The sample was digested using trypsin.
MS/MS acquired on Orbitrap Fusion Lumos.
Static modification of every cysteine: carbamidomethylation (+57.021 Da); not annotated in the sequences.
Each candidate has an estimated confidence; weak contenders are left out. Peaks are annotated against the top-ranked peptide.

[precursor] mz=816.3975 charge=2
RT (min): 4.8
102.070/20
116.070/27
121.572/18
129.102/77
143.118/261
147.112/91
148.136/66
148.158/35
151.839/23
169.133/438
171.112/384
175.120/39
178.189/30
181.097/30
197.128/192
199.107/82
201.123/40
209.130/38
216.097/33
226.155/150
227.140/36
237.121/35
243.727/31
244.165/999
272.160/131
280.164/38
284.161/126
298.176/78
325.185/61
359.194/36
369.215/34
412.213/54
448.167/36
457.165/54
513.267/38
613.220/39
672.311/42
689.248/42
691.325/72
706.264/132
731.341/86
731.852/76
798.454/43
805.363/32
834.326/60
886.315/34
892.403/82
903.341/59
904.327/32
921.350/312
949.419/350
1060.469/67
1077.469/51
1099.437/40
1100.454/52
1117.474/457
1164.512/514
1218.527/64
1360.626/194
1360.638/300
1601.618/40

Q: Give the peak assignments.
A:
| m/z | ion |
|---|---|
| 147.112 | y1 +K |
| 244.165 | y2 +P |
| 359.194 | y3 +D |
| 691.325 | y7 |
| 805.363 | y8 +N |
| 892.403 | y9 +S |
| 949.419 | y10 +G |
| 1077.469 | y11 +Q |
| 1164.512 | y12 +S |
| 1360.638 | y14 +PV |
| 731.341 | y15^2+ +T |
| 171.112 | b2 +AV |
| 272.160 | b3 +T |
| 369.215 | b4 +P |
| 129.102 | y1-H2O |
| 226.155 | y2-H2O |
| 227.140 | y2-NH3 |
| 412.213 | y4-H2O |
| 672.311 | y14-NH3^2+ |
| 143.118 | a2 |
| 169.133 | PV-CO internal |
| 181.097 | TP-H2O internal |
| 197.128 | PV internal |
| 199.107 | TP internal |
| 201.123 | VT internal |
| 216.097 | SQ internal |
| 280.164 | VTP-H2O internal |
| 284.161 | PVS internal |
| 298.176 | VTP internal |

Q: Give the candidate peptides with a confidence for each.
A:
1. AVTPVSQGSNSSSADPK - 0.99

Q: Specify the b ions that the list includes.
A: b2, b3 and b4.